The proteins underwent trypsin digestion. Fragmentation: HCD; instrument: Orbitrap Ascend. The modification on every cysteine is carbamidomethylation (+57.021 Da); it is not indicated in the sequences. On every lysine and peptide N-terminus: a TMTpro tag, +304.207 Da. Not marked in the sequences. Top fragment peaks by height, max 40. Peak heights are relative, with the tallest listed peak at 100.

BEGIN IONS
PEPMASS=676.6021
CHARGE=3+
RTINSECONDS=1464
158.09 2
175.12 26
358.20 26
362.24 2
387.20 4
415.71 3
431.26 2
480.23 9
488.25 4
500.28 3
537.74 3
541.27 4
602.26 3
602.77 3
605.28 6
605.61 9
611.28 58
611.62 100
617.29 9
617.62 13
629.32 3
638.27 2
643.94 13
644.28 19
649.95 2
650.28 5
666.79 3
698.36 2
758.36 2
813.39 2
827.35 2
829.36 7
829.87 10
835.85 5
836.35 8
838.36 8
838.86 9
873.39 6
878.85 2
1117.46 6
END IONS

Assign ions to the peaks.
358.20: y6 2+; 175.12: y1; 644.28: precursor-H3PO4 3+ isotope; 643.94: precursor-H3PO4 3+; 480.23: y8 2+; 387.20: y3; 488.25: y4; 537.74: y9 2+; 415.71: y7 2+; 602.77: y10 2+ isotope; 666.79: y11 2+; 602.26: y10 2+; 698.36: y6-NH3; 158.09: y1-NH3; 431.26: b2-H3PO4; 362.24: b1; 813.39: y7-NH3

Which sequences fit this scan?
1. GS(+79.97)S(+79.97)EEDEDARTPDR (99%)

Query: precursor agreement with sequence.
m/z (calc) = 676.6020; error = +0.1 ppm.